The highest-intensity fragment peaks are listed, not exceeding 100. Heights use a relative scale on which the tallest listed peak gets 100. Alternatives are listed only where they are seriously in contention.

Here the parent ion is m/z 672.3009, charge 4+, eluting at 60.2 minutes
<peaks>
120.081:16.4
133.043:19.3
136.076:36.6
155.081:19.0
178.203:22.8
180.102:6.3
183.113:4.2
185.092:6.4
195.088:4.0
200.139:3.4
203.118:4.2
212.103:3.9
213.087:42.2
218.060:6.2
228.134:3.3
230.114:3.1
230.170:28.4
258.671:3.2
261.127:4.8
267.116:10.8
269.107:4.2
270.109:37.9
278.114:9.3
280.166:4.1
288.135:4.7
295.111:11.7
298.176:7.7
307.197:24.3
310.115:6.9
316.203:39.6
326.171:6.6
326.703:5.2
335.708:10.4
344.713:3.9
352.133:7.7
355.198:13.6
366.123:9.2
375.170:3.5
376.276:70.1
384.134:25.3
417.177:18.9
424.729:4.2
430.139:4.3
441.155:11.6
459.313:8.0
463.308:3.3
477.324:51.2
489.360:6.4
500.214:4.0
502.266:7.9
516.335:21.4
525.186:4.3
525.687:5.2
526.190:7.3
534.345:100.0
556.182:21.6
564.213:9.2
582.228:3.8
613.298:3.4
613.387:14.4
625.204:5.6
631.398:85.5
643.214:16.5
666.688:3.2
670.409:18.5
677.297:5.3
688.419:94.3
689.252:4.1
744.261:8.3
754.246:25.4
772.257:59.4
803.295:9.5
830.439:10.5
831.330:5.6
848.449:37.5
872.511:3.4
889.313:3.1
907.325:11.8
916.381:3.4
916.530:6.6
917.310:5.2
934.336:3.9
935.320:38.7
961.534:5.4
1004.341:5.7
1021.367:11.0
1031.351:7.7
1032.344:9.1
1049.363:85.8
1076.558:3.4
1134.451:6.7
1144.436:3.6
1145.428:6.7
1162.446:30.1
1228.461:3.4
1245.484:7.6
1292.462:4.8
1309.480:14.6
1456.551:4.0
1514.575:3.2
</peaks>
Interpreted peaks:
120.081	immonium F
133.043	immonium C(cam)
136.076	immonium Y
155.081	int GP
185.092	int PD-CO
195.088	int HG
200.139	int NI-CO
212.103	int GPG
213.087	int PD
218.060	int C(+57.02)G
228.134	int NI
230.170	cleaved tag
258.671	y(3)-H2O++
261.127	int IM(+15.99)
267.116	int M(+15.99)F-CO
269.107	int MH
270.109	int GPD
278.114	int YN
295.111	int M(+15.99)F
307.197	y(4)-H2O++
310.115	int HGD
316.203	y(4)++
326.171	int PDI
335.708	y(5)-H2O++
344.713	y(5)++
352.133	int M(+15.99)FG
366.123	b(3)-H2O
375.170	int NIM(+15.99)
376.276	y(1)
384.134	b(3)
417.177	int FGPD
424.729	y(6)++
441.155	b(4)
459.313	y(2)-H2O
477.324	y(2)
516.335	y(3)-H2O
525.186	b(9)++
525.687	b(9)++ M+1
534.345	y(3)
556.182	b(5)
613.387	y(4)-H2O
625.204	b(6)-H2O
631.398	y(4)
643.214	b(6)
670.409	y(5)-H2O
688.419	y(5)
744.261	a(7)
754.246	b(7)-H2O
772.257	b(7)
830.439	y(6)-H2O
848.449	y(6)
907.325	a(8)
917.310	b(8)-H2O
935.320	b(8)
961.534	y(7)
1021.367	a(9)
1031.351	b(9)-H2O
1032.344	b(9)-NH3
1049.363	b(9)
1076.558	y(8)
1134.451	a(10)
1144.436	b(10)-H2O
1145.428	b(10)-NH3
1162.446	b(10)
1245.484	b(11)-CH4SO
1292.462	b(11)-NH3
1309.480	b(11)
1456.551	b(12)
Peptide call: DMHGDSEYNIM(+15.99)FGPDIC(+57.02)GPGTK(+229.16)
Probability: 0.99
Could also be: none
Modifications: oxidation on M11, carbamidomethylation on C17 and a TMT 6/10/11-plex tag on K22; Elemental formula: C111[13C]4H173N28[15N]O39S3; Mass error: +1.2 ppm; Explained intensity: 88%; Organism: Mus musculus

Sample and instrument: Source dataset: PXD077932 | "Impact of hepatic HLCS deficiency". Organism of origin: Mus musculus. Study of how liver-specific loss of the biotin ligase Hlcs, which removes all biotin-dependent carboxylation, changes the liver proteome. Livers of 24 h fasted Hlcs floxed mice injected with eGFP (control) or iCre virus were pooled in one TMT 10-plex set and fractionated into 24 fractions. The enzyme used for digestion was trypsin. Measured on Orbitrap Fusion Lumos (HCD).